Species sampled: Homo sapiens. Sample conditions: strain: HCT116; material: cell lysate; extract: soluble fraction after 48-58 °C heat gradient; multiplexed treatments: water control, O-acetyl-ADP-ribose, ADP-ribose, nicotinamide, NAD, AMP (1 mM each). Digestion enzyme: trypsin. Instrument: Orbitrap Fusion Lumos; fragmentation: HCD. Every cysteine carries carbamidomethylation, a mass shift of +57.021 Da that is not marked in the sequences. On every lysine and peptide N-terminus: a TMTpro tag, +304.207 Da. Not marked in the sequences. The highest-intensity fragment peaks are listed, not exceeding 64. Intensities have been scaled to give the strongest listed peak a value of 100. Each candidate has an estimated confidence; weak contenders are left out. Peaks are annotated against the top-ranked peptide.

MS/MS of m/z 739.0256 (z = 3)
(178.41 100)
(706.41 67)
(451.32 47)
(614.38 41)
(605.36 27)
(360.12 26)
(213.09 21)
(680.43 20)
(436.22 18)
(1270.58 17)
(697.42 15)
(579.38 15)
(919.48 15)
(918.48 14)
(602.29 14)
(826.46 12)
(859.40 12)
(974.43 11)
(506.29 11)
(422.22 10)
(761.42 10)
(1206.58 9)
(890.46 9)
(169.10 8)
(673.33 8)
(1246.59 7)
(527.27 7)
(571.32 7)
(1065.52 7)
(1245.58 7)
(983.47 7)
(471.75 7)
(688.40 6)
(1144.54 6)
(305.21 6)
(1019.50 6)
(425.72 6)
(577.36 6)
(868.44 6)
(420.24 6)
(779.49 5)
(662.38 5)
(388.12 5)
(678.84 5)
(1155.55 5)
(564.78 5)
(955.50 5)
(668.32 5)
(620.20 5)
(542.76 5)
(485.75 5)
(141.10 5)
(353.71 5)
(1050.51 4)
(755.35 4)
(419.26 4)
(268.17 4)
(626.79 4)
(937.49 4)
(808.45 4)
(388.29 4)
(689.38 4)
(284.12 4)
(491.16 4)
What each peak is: 451.32 -> y1, 614.38 -> y2, 761.42 -> y3, 890.46 -> y4, 1019.50 -> y5, 419.26 -> b1, 506.29 -> b2, 605.36 -> b3, 706.41 -> b4, 918.48 -> b6, 1065.52 -> b7, 697.42 -> y3-64, 826.46 -> y4-64, 955.50 -> y5-64, 688.40 -> b4-18, 689.38 -> b4-17, 577.36 -> a3, 360.12 -> internal PDM[+15.9949], 491.16 -> internal PDM[+15.9949]M, 620.20 -> internal PDM[+15.9949]ME, 305.21 -> cleaved tag
Candidate: NSVTPDM[+15.9949]MEEM[+15.9949]YK
Confidence: 0.90
Could also be: NSVTPDMM[+15.9949]EEM[+15.9949]YK, 0.10
Modifications: oxidation on M7 and oxidation on M11
Formula: C81[13C]14H153N17[15N]4O32S3
Theoretical neutral mass: 2214.0504 Da
Mass error: +2.1 ppm
Species: Homo sapiens
Neutral mass: 2214.055 Da
Order not fixed by the main ion series: P5-D6